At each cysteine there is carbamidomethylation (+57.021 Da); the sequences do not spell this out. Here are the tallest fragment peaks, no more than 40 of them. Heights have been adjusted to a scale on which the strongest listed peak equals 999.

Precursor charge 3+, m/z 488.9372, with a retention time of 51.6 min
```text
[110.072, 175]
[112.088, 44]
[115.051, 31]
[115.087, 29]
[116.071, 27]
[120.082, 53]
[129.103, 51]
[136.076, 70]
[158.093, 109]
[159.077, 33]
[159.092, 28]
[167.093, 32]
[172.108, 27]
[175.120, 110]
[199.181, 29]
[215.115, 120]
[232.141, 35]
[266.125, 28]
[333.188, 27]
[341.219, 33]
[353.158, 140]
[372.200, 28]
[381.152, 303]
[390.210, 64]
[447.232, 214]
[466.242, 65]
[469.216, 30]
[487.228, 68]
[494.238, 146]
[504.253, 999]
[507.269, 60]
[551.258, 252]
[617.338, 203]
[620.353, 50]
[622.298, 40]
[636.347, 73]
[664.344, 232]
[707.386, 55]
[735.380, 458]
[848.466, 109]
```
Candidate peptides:
1) DAGHIGIALLGGGTGR: very strong
Formula: C62H105N21O20
Theoretical neutral mass: 1463.7845 Da
Precursor error: +3.6 ppm
Bonds covered: 12 of 15
Protein match: Tyrosine--tRNA ligase (tyrS, A0AA87NVM3)
Observed mass: 1463.790 Da
Order not shown by the fragments: D1-H4
Peaks accounted for: imm. H = 110.072; imm. R-17 = 112.088; int(GG) = 115.051; y(1)-17 = 158.093; a(2) = 159.077; y(1) = 175.120; y(2)-17 = 215.115; y(2) = 232.141; int(AGH) = 266.125; y(3) = 333.188; int(LLGG) = 341.219; a(4) = 353.158; y(4)-18 = 372.200; b(4) = 381.152; y(4) = 390.210; y(5) = 447.232; a(5) = 466.242; y(6)-17 = 487.228; b(5) = 494.238; y(6) = 504.253; b(6) = 551.258; y(7) = 617.338; a(7) = 636.347; b(7) = 664.344; a(8) = 707.386; b(8) = 735.380; b(9) = 848.466

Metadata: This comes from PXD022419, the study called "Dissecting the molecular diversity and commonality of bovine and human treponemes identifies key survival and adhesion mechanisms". Sample conditions: material: cell pellet. The sample was digested using trypsin. Acquired on Q Exactive.